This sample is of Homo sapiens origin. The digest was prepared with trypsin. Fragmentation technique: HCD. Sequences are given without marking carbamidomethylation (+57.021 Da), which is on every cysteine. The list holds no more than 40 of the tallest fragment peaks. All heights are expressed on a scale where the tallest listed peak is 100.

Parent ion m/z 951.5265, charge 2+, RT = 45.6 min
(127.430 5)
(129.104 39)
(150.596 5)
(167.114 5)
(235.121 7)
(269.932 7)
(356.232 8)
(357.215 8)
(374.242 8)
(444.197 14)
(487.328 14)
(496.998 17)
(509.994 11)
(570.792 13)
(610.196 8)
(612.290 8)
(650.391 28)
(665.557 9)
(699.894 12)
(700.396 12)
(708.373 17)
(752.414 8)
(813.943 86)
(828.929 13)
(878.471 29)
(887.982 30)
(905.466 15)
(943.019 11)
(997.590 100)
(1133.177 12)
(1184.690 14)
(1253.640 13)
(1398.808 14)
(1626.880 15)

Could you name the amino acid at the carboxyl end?
Lysine [K].

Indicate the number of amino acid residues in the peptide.
Its length is 16 residues.

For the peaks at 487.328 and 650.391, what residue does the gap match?
The two peaks differ by 163.063; this matches tyrosine (Y), residue mass 163.063.

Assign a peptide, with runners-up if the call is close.
KFPMSQSVPHIYIQVK
Chance of being right: 99%

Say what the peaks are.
[(374.242, "y3"), (487.328, "y4"), (650.391, "y5"), (997.590, "y8"), (699.894, "y12^2+"), (1626.880, "y14"), (813.943, "y14^2+"), (905.466, "b8"), (878.471, "b15^2+"), (129.104, "y1-18"), (356.232, "y3-18"), (357.215, "y3-17"), (943.019, "prec-17^2+"), (235.121, "internal PH"), (444.197, "internal PMSQ"), (752.414, "internal PHIYIQ"), (700.396, "y12^2+ isotope")]

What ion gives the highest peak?
m/z 997.590 is y8: the last 8 residues (PHIYIQVK), charge 1+.

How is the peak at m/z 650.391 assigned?
You are looking at y5 at m/z 650.391, which corresponds to the last 5 residues (YIQVK), charge 1+.

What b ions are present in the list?
b8 and b15.